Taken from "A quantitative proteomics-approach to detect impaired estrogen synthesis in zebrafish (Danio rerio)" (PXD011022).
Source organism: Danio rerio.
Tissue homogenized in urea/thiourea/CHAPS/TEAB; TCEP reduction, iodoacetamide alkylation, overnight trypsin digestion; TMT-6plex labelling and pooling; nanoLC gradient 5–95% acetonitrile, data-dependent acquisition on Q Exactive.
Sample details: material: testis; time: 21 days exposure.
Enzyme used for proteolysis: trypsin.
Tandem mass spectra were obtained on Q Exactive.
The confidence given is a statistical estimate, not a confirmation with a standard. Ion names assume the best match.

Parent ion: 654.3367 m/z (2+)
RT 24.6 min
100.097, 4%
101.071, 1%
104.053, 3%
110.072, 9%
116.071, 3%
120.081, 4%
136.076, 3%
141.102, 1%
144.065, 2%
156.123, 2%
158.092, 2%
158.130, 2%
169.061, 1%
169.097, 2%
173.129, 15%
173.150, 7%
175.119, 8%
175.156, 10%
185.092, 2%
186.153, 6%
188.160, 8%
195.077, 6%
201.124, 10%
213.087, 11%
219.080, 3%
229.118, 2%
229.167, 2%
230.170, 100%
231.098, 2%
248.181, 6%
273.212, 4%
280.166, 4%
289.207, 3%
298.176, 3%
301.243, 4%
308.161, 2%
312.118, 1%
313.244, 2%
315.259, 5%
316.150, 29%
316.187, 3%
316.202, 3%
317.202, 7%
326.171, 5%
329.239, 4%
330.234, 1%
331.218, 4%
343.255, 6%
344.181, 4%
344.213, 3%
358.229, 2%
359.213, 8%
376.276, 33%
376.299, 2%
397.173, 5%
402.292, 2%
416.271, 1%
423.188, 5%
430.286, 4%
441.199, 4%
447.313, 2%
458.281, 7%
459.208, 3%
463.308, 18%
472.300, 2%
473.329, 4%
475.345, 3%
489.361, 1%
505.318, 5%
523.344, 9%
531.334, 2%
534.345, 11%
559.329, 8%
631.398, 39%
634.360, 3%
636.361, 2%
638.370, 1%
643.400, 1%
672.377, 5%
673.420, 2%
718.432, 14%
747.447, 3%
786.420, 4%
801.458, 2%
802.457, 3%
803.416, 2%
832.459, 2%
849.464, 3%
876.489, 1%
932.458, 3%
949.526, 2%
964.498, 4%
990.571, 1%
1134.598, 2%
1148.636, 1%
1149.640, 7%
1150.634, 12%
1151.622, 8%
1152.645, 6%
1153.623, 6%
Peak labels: 376.276: y1+ +K(+229.16) | 463.308: y2+ +S | 534.345: y3+ +A | 631.398: y4+ +P | 718.432: y5+ +S | 849.464: y6+ +M | 964.498: y7+ +D | 144.065: b1+ +(+42.01)-T | 231.098: b2+ +S | 344.181: b3+ +L | 459.208: b4+ +D | 213.087: b2-H2O+ | 326.171: b3-H2O+ | 441.199: b4-H2O+ | 116.071: a1+ | 316.187: a3+ | 316.150: int(SLD) | 104.053: M immonium | 230.170: cleaved tag
Top hit: (+42.01)-TSLDMSPASK(+229.16)
How sure: confident
PTMs: acetylation on the N-terminus and a TMT 6/10/11-plex tag on K10 | Formula: C52[13C]4H95N12[15N]O20S | Calculated monoisotopic mass: 1306.6642 Da | Error: -4.1 ppm | Bonds covered: 9 of 9 | Taxon: Danio rerio | Stretches of unproven order: none